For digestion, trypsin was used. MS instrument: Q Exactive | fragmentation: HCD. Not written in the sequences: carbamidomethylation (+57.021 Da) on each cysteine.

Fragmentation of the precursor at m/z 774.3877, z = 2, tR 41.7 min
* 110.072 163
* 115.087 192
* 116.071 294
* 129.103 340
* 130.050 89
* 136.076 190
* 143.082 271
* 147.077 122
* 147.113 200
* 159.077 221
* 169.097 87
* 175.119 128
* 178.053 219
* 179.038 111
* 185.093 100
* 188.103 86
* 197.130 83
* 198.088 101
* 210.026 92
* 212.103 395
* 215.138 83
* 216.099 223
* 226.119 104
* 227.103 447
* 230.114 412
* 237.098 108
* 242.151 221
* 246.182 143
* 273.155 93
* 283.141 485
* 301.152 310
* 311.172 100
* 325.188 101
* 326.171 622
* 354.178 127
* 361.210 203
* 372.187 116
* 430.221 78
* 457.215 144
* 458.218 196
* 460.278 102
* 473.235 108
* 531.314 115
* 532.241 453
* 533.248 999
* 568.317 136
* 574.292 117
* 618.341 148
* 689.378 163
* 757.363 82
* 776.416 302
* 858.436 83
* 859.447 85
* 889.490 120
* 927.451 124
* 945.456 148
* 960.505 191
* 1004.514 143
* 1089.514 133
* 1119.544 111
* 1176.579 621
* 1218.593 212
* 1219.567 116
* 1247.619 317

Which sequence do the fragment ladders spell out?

The neutral mass is 1546.761 Da for the 2+ precursor at m/z 774.3877.

From a start of water plus a proton (19.018), the y ions read from the C-terminal end:
y1 147.113: +128.095 = K
y2 246.182: +99.069 = V
y3 361.210: +115.028 = D
y4 460.278: +99.068 = V
y5 531.314: +71.036 = A
y6 618.341: +87.027 = S
y7 689.378: +71.037 = A
y8 776.416: +87.038 = S
y9 889.490: +113.074 = L/I
y10 1004.514: +115.024 = D
y11 1119.544: +115.030 = D
y12 1176.579: +57.035 = G
y13 1247.619: +71.040 = A
Step from the final y ion to the whole peptide (MH+): 300.15 = an open gap

b series | from N-terminus | start H+ (1.007):
b2 143.082: +142.075 = maybe A + A
b3 230.114: +87.032 = S
b4 301.152: +71.038 = A
b5 372.187: +71.035 = A

These steps get as far as (142.075 Da)SAAGDDLSASAVDVK, leaving the gaps open. L = Leu or Ile.

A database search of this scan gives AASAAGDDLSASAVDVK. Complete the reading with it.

142.075 Da is AA, whose residues add up to 142.074.
Whole peptide: calculated 1546.747 Da, measured 1546.761.

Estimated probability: 99%
Explained peaks: y12 1176.579, b4-H2O 283.141, b3 230.114, b3-H2O 212.103, y1-H2O 129.103, y13 1247.619, b4 301.152, y8 776.416, b2 143.082, y3 361.210, y1 147.113, a2 115.087, y7 689.378, y6 618.341, y10 1004.514, y2 246.182, b5-H2O 354.178, y9 889.490, b5 372.187, y5 531.314, y11 1119.544, y4 460.278, a4 273.155